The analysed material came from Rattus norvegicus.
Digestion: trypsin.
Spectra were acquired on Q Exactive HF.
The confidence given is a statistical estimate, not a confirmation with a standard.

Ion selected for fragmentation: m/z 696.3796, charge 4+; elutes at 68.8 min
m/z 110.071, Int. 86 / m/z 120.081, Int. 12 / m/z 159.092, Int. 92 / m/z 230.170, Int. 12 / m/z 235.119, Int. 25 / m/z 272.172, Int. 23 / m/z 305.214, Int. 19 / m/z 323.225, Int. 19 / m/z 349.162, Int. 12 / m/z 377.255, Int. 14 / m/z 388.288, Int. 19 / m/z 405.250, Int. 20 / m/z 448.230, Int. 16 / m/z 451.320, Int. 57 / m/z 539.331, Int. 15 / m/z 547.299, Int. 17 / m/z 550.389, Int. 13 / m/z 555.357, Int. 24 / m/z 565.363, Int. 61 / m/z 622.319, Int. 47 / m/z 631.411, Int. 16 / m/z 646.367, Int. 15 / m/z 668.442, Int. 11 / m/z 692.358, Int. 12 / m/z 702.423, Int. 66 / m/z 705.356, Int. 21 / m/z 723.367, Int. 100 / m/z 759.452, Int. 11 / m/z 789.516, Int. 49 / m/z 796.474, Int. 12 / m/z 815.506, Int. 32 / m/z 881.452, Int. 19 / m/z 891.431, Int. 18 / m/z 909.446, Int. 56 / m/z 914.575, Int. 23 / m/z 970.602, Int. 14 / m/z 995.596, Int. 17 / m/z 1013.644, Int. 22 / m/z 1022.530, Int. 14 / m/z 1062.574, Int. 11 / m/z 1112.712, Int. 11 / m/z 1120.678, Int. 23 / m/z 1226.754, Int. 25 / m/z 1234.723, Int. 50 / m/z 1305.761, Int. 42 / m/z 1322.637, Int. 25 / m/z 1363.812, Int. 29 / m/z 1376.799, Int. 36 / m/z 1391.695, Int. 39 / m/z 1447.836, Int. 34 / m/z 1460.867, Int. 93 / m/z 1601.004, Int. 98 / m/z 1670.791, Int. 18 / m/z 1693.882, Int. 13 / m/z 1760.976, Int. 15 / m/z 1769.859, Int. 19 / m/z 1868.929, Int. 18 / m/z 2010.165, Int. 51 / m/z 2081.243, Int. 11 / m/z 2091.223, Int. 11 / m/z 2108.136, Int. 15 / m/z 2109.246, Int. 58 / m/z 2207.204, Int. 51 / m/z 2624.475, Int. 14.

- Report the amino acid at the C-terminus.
  Residue: lysine (K).

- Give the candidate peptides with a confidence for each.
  {"(tmtpro)-AMDTWLNADPHNVVVLHNK(tmtpro)": 0.99}

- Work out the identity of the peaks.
  m/z 110.071: Imm-H
m/z 159.092: Imm-W
m/z 235.119: internal PH
m/z 305.214: cleaved tag
m/z 349.162: internal PHN
m/z 448.230: internal PHNV
m/z 451.320: y(1)
m/z 547.299: internal PHNVV
m/z 565.363: y(2)
m/z 622.319: b(3)
m/z 646.367: internal PHNVVV
m/z 702.423: y(3)
m/z 705.356: b(4)-H2O
m/z 723.367: b(4)
m/z 815.506: y(4)
m/z 881.452: a(5)
m/z 891.431: b(5)-H2O
m/z 909.446: b(5)
m/z 914.575: y(5)
m/z 1013.644: y(6)
m/z 1022.530: b(6)
m/z 1112.712: y(7)
m/z 1226.754: y(8)
m/z 1322.637: b(9)
m/z 1363.812: y(9)
m/z 1460.867: y(10)
m/z 1670.791: b(12)
m/z 1760.976: y(13)
m/z 1769.859: b(13)
m/z 1868.929: b(14)

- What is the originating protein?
  Tensin 1 (Tns1, A0A8I6A656), residues 269 to 287 (other genes whose proteins hold it: 1).

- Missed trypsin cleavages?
  It has none.

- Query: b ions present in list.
  b3, b4, b5, b6, b9, b12, b13 and b14.

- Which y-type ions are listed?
  y1, y2, y3, y4, y5, y6, y7, y8, y9, y10 and y13.